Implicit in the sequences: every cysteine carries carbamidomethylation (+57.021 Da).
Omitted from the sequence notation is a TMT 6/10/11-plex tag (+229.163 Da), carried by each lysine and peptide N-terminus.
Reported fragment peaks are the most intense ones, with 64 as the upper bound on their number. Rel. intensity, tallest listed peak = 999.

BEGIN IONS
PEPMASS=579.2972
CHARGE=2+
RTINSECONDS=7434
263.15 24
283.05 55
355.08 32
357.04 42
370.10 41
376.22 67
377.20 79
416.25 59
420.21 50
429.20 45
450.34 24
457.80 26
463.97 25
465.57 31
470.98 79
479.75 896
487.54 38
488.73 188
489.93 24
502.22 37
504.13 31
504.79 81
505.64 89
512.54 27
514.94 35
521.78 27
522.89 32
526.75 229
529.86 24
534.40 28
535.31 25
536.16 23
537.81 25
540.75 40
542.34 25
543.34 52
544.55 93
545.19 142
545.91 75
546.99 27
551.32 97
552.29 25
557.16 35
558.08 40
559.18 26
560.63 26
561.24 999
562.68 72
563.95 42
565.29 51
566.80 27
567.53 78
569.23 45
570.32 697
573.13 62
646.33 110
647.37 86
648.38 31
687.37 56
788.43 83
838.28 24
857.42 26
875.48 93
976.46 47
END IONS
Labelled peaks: 570.32 precursor-H2O++ | 545.19 b(3)+ | 875.48 b(7)+ | 788.43 b(6)+ | 687.37 b(5)+ | 283.05 y(2)+ | 976.46 b(8)+ | 370.10 y(3)+ | 857.42 b(7)-H2O+
Top candidate: IDSAATSTY - fairly high
Modifications: only the fixed ones; Formula: C47[13C]4H81N10[15N]O19; Monoisotopic mass: 1156.5815 Da; Matched intensity: 21%; Bonds covered: 5 of 8; Neutral mass: 1156.580 Da; Order taken from the database: I1-S3

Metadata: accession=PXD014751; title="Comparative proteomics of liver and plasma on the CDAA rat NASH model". This sample is of Rattus norvegicus origin. Sample conditions: strain: Han Wistar (RjHan:WI); time: 12 weeks on diet; diet: CDAA and CSAA animals mixed in one TMT plex. Digestion was done with trypsin. Note that the data were acquired on Orbitrap Fusion Lumos with CID fragmentation. Fragment masses are of low resolution, good to about 0.5 m/z.